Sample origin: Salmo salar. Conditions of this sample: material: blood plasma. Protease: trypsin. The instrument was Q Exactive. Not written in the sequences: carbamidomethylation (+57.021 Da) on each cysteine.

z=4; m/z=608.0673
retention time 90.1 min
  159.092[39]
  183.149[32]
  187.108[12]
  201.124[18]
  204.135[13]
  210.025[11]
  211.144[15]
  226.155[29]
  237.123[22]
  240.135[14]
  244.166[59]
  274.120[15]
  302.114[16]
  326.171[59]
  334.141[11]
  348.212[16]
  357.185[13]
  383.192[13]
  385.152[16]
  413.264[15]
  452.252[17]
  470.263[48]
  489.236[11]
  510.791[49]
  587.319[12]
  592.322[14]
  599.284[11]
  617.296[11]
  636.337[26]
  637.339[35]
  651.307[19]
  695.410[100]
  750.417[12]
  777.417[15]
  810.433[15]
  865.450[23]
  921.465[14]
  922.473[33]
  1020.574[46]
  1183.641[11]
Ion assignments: 244.166: y2 +PK; 187.108: y3²⁺ +E; 470.263: y4 +P; 695.410: y6 +PK; 348.212: y6²⁺; 810.433: y7 +D; 1020.574: y9 +PL; 510.791: y9²⁺; 1183.641: y10 +Y; 592.322: y10²⁺; 226.155: y2-H2O; 452.252: y4-H2O; 240.135: b2-NH3; 617.296: b5-NH3; 357.185: b6-H2O²⁺; 183.149: internal PL-CO; 211.144: internal PL; 274.120: internal DW-CO; 302.114: internal DW; 326.171: internal PLD; 489.236: internal YPLD; 159.092: imm. W
Suggested sequence: QKFETPLDWTYPLDPKPEPK
Conf.: 0.90
PTMs: none; Calculated monoisotopic mass: 2428.2315 Da; Share of listed intensity explained: 67%; Cleavages seen: 7 of 19; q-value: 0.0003; Source protein: Zona pellucida sperm-binding protein 3 (LOC100380781, A0A1S3KPB9); Order taken from the database: Q1-T10, P12-L13, P15-K16, P19-K20